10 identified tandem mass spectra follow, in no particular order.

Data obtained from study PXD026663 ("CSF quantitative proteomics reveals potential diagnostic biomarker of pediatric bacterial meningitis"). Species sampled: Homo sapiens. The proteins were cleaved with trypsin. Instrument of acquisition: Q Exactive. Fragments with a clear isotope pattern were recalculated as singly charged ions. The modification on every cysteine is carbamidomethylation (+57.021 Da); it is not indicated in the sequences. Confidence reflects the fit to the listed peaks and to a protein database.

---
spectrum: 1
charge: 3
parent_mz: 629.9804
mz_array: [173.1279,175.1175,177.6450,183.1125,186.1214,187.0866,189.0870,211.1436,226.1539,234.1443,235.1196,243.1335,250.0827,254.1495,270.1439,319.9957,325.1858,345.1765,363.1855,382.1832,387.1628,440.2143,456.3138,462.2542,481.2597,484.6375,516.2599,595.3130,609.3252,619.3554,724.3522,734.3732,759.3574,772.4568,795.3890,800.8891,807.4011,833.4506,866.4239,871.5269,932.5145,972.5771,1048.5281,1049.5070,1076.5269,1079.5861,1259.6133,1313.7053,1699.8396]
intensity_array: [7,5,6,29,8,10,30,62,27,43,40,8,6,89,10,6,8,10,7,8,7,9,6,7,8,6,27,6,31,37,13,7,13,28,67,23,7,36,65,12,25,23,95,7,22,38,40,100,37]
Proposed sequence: TSVDGDPHFVVDFPLSR
Chance of being right: 0.99
Modified residues: none | Monoisotopic mass: 1886.9163 Da | Source protein: Inter-alpha-trypsin inhibitor heavy chain H5 (ITIH5, Q86UX2) | Measured neutral mass: 1886.919 Da
Marked peaks:
175.1175	y1+ +R
619.3554	y5+
734.3732	y6+ +D
833.4506	y7+ +V
932.5145	y8+ +V
1079.5861	y9+ +F
1313.7053	y11+ +PH
800.8891	y14++ +DGD
1699.8396	y15+ +V
189.0870	b2+ +TS
270.1439	b3-H2O+

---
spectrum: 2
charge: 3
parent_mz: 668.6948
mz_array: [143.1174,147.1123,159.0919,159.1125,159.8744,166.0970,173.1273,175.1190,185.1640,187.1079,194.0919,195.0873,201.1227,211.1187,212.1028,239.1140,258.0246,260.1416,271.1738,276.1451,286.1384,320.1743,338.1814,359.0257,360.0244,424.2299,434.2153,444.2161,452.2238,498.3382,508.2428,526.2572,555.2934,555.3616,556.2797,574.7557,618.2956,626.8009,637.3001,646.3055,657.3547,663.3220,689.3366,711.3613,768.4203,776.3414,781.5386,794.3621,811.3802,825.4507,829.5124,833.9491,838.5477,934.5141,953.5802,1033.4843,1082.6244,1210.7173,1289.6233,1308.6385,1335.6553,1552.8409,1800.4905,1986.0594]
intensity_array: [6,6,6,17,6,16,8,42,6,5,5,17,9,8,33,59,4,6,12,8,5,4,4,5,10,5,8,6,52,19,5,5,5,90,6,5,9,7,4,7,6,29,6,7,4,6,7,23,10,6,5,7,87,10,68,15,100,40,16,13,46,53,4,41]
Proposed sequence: HTVNPNMKEDGILGPIIR
Chance of being right: 0.99
Modified residues: none | Monoisotopic mass: 2003.0622 Da | Source protein: Coagulation factor V (F5, P12259) | Measured neutral mass: 2003.063 Da
Marked peaks:
175.1190	y1+ +R
498.3382	y4+ +PII
555.3616	y5+ +G
781.5386	y7+ +IL
838.5477	y8+ +G
953.5802	y9+ +D
1082.6244	y10+ +E
1210.7173	y11+ +K
1552.8409	y14+ +PNM
833.9491	y15++ +N
239.1140	b2+ +HT
338.1814	b3+ +V
452.2238	b4+ +N
663.3220	b6+ +PN
794.3621	b7+ +M
526.2572	b9++ +KE
271.1738	y2-NH3+
768.4203	y14-NH3++
825.4507	y15-NH3++
320.1743	b3-H2O+
434.2153	b4-H2O+
646.3055	b6-NH3+
776.3414	b7-H2O+
1033.4843	b9-H2O+
574.7557	b10-H2O++
211.1187	a2+
424.2299	a4+
173.1273	int(TV-CO)
201.1227	int(TV)
212.1028	int(NP)
260.1416	int(MK)
286.1384	int(DGI)

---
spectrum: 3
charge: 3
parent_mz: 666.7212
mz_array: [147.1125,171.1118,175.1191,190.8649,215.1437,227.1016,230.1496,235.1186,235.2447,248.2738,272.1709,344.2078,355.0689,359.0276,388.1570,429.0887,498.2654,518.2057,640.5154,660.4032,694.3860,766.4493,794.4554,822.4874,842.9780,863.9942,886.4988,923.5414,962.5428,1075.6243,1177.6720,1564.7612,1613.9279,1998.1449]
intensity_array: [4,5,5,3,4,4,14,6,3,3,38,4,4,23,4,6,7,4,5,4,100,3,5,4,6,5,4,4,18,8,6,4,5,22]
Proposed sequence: KVSPHSGVVALTKPVPEPR
Chance of being right: 0.90
Modified residues: none | Monoisotopic mass: 1997.1422 Da | Source protein: Isoform C of Fibulin-1 (FBLN1, P23142-4) | Measured neutral mass: 1997.142 Da
Marked peaks:
175.1191	y1+ +R
272.1709	y2+ +P
498.2654	y4+ +PE
694.3860	y6+ +PV
822.4874	y7+ +K
962.5428	b10+
1075.6243	b11+ +L
863.9942	b17++
1998.1449	precursor+
171.1118	int(VA)
227.1016	int(PE)
230.1496	int(TK)
235.1186	int(PH)

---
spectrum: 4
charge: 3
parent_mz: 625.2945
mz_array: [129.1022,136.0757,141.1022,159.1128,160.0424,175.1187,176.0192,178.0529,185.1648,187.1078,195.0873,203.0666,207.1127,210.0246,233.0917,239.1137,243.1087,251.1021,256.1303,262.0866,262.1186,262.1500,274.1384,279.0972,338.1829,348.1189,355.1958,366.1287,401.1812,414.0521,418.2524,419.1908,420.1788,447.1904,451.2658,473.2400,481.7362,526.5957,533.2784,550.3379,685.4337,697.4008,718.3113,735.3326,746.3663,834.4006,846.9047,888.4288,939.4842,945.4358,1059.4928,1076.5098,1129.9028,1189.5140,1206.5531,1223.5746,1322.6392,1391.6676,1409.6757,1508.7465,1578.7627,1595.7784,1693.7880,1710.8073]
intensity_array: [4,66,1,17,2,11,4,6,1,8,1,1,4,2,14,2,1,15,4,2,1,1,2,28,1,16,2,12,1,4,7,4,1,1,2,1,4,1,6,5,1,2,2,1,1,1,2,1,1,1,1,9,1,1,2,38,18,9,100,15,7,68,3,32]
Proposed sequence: YDSVSVFNGAVSDDSRR
Chance of being right: 0.99
Modified residues: none | Monoisotopic mass: 1872.8602 Da | Source protein: Procollagen C-endopeptidase enhancer 1 (PCOLCE, Q15113) | Measured neutral mass: 1872.862 Da
Marked peaks:
175.1187	y1+ +R
418.2524	y3+ +SR
533.2784	y4+ +D
735.3326	y6+ +SD
834.4006	y7+ +V
481.7362	y9++ +GA
1076.5098	y10+ +N
1223.5746	y11+ +F
1322.6392	y12+ +V
1409.6757	y13+ +S
1508.7465	y14+ +V
1595.7784	y15+ +S
1710.8073	y16+ +D
279.0972	b2+ +YD
366.1287	b3+ +S
718.3113	y6-NH3+
945.4358	y9-NH3+
1059.4928	y10-NH3+
1206.5531	y11-NH3+
1391.6676	y13-H2O+
746.3663	y14-NH3++
1578.7627	y15-NH3+
1693.7880	y16-NH3+
846.9047	y16-H2O++
348.1189	b3-H2O+
447.1904	b4-H2O+
251.1021	a2+
159.1128	int(SV-CO)
187.1078	int(SV)
203.0666	int(DS)
243.1087	int(NGA)
256.1303	int(SVS-H2O)
262.1186	int(FN)
274.1384	int(SVS)
136.0757	immonium Y

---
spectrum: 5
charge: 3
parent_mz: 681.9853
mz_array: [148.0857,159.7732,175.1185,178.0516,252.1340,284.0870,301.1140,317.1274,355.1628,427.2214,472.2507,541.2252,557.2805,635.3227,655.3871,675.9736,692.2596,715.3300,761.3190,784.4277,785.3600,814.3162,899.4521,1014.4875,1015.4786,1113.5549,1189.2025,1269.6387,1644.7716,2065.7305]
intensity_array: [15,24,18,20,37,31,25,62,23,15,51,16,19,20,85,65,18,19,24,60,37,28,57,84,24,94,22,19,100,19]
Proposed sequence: QGDVGGTCGVVDDEPRPTGK
Chance of being right: 0.90
Modified residues: only the fixed ones | Monoisotopic mass: 2042.9327 Da | Source protein: A disintegrin and metalloproteinase with thrombospondin motifs 1 (ADAMTS1, Q9UHI8) | Measured neutral mass: 2042.934 Da
Marked peaks:
655.3871	y6+
784.4277	y7+ +E
899.4521	y8+ +D
1014.4875	y9+ +D
1113.5549	y10+ +V
557.2805	y10++
1269.6387	y12+ +GV
635.3227	y12++
715.3300	y13++ +C
1644.7716	y16+ +GGT
301.1140	b3+ +QGD
785.3600	y15-H2O++
284.0870	b3-NH3+
814.3162	b9-H2O+
675.9736	precursor-H2O+++
317.1274	int(CGV)

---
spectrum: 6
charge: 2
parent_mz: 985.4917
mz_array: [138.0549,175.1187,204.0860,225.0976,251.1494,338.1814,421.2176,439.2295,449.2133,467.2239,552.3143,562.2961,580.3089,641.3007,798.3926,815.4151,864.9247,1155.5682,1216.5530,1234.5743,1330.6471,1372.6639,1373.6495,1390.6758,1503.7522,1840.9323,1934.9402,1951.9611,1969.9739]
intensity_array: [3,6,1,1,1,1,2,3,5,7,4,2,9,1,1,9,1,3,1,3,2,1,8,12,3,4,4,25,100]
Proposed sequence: ELSHLPSLYDYSAYRR
Chance of being right: 0.90
Modified residues: none | Monoisotopic mass: 1968.9694 Da | Source protein: Complement component C7 (C7, P10643) | Measured neutral mass: 1968.969 Da
Marked peaks:
175.1187	y1+ +R
815.4151	y6+
1390.6758	y11+
1503.7522	y12+ +L
1840.9323	y15+ +LSH
467.2239	b4+
580.3089	b5+ +L
1155.5682	b10+
798.3926	y6-NH3+
1372.6639	y11-H2O+
1373.6495	y11-NH3+
449.2133	b4-H2O+
562.2961	b5-H2O+
439.2295	a4+
552.3143	a5+
1969.9739	precursor+
338.1814	int(LSH)

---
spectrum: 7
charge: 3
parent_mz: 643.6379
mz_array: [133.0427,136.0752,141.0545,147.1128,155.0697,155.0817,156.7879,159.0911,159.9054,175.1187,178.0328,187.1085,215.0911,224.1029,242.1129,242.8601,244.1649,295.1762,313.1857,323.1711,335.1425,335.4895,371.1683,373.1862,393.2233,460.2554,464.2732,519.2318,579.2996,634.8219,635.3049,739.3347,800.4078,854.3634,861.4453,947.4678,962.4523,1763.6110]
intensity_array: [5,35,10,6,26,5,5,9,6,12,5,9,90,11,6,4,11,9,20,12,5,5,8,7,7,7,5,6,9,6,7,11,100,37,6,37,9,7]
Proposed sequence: KIYNGEEQIDCWFAR
Chance of being right: 0.90
Modified residues: only the fixed ones | Monoisotopic mass: 1927.8887 Da | Source protein: Inter-alpha-trypsin inhibitor heavy chain H5 (ITIH5, Q86UX2) | Measured neutral mass: 1927.892 Da
Marked peaks:
175.1187	y1+ +R
393.2233	y3+ +FA
579.2996	y4+ +W
739.3347	y5+ +C
854.3634	y6+ +D
962.4523	b8+
133.0427	immonium C(cam)
136.0752	immonium Y
159.0911	immonium W

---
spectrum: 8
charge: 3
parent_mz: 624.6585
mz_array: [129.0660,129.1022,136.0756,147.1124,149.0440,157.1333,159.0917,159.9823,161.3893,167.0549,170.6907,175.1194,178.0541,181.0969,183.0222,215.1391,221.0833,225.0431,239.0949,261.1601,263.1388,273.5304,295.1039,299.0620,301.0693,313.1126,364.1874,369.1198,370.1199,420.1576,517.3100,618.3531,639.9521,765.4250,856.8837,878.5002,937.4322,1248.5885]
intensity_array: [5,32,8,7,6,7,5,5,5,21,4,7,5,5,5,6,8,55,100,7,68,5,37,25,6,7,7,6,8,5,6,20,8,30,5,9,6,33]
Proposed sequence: AGPDNNSPIQIFTIQTR
Chance of being right: 0.90
Modified residues: none | Monoisotopic mass: 1870.9537 Da | Source protein: Contactin-6 (CNTN6, Q9UQ52) | Measured neutral mass: 1870.954 Da
Marked peaks:
175.1194	y1+ +R
517.3100	y4+ +IQT
618.3531	y5+ +T
765.4250	y6+ +F
878.5002	y7+ +I
129.0660	b2+ +AG

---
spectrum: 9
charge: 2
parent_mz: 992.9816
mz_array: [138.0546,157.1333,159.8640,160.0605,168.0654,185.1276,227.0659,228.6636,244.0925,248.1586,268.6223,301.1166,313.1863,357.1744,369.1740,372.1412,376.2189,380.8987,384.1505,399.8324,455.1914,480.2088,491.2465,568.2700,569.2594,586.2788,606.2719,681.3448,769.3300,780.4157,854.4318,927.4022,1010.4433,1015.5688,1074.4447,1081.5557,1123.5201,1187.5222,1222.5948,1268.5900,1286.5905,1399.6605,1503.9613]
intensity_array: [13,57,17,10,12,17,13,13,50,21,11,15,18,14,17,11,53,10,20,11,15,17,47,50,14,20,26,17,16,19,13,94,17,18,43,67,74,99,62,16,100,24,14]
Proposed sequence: AIQDGTIVLM(+15.99)GTYDDGATK
Chance of being right: 0.99
Modified residues: oxidation on M10 | Monoisotopic mass: 1983.9459 Da | Source protein: Protein FAM3C (FAM3C, Q92520) | Measured neutral mass: 1983.949 Da
Marked peaks:
248.1586	y2+ +TK
376.2189	y4+ +GA
491.2465	y5+ +D
606.2719	y6+ +D
769.3300	y7+ +Y
927.4022	y9+ +GT
1074.4447	y10+ +M(+15.99)
1187.5222	y11+ +L
1286.5905	y12+ +V
1399.6605	y13+ +I
185.1276	b2+ +AI
313.1863	b3+ +Q
586.2788	b6+ +DGT
1010.4433	y10-CH4SO+
1123.5201	y11-CH4SO+
1222.5948	y12-CH4SO+
1268.5900	y12-H2O+
568.2700	b6-H2O+
569.2594	b6-NH3+
780.4157	b8-H2O+
157.1333	a2+
244.0925	int(QD)
357.1744	int(IQD)

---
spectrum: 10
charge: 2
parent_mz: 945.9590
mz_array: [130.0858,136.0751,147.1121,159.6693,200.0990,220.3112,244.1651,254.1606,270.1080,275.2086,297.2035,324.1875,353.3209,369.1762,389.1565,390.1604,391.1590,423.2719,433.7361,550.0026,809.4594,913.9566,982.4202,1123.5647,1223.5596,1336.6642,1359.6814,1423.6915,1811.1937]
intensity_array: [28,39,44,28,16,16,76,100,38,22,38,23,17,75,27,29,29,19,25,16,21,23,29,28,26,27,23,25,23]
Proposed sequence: VPGDVSLQLSTLEM(+15.99)DDR
Chance of being right: 0.90
Modified residues: oxidation on M14 | Monoisotopic mass: 1889.9041 Da | Source protein: V-set and immunoglobulin domain-containing protein 4 (VSIG4, Q9Y279) | Measured neutral mass: 1889.903 Da
Marked peaks:
982.4202	y8+
1223.5596	y10+ +QL
1336.6642	y11+ +L
1423.6915	y12+ +S
369.1762	b4+
1359.6814	y12-CH4SO+